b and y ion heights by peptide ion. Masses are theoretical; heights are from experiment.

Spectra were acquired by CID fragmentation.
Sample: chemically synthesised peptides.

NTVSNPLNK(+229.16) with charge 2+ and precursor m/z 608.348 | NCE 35
216.098	80	b2
315.166	150	b3
350.731	50	y4++
376.276	330	y1
402.198	60	b4
407.753	50	y5++
451.269	30	y6++
490.319	190	y2
500.803	260	y7++
516.241	140	b5
551.327	130	y8++
603.403	20	y3
613.294	10	b6
700.456	999	y4
726.378	90	b7
814.498	270	y5
840.421	60	b8
901.530	480	y6
1000.599	50	y7

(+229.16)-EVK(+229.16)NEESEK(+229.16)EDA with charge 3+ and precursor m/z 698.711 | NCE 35
359.213	182	b1
408.273	91	b3++
458.281	91	b2
465.295	363	b4++
529.816	818	b5++
594.337	999	b6++
637.853	182	b7++
691.382	182	y4
702.375	91	b8++
818.925	272	y10++
820.425	91	y5
868.459	636	y11++
907.457	545	y6
1036.500	272	y7

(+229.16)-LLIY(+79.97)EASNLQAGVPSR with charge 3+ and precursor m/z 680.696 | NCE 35
343.254	42	b1
359.204	999	y3
414.240	42	y8++
456.338	42	b2
458.272	104	y4
471.262	62	y9++
514.778	83	y10++
515.294	375	y5
569.422	62	b3
586.331	333	y6
614.818	83	y12++
714.389	167	y7
792.875	104	y14++
812.452	42	b4
827.473	229	y8
849.417	21	y15++
941.495	104	b5
1012.532	83	b6
1099.585	42	y11
1213.607	42	b8
1326.691	42	b9

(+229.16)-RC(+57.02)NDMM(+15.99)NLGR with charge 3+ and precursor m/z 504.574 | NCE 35
388.190	80	b4++
453.710	10	b5++
459.267	20	y4
483.710	999	y8++
669.302	20	b9++
737.343	20	y6

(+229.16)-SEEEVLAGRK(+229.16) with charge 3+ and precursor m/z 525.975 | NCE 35
188.642	20	y1++
295.203	20	y3++
317.202	30	b1
330.721	50	y4++
376.276	210	y1
387.263	30	y5++
436.798	999	y6++
446.245	110	b2
501.319	280	y7++
565.840	130	y8++
575.287	170	b3
589.398	30	y3
600.825	100	b9++
630.361	100	y9++
660.435	40	y4
704.330	509	b4
773.519	30	y5
803.398	320	b5
916.482	80	b6
987.520	30	b7
1044.541	10	b8

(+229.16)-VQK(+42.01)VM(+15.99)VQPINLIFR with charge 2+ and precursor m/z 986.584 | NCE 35
322.187	70	y2
329.239	200	b1
435.271	50	y3
436.771	10	y7++
457.297	150	b2
548.355	80	y4
550.335	10	y9++
599.347	90	b8++
627.403	480	b3
662.398	80	y5
712.910	10	b10++
726.471	559	b4
769.452	140	b11++
775.482	30	y6
872.535	999	y7
873.507	450	b5
899.529	20	b13++
972.575	140	b6
1000.594	410	y8
1099.662	290	y9
1100.634	689	b7
1246.698	330	y10
1310.770	120	b9
1345.766	240	y11
1424.813	40	b10
1515.872	120	y12
1537.897	50	b11
1643.930	130	y13
1650.981	30	b12
1798.050	90	b13

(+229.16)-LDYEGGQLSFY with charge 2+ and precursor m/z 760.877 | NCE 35
329.150	615	y2
343.254	77	b1
416.182	308	y3
529.266	308	y4
621.345	384	b3
714.346	77	y6
750.387	230	b4
807.409	77	b5
864.430	77	b6
900.410	77	y8
992.489	692	b7
1105.573	846	b8
1178.500	77	y10
1192.605	999	b9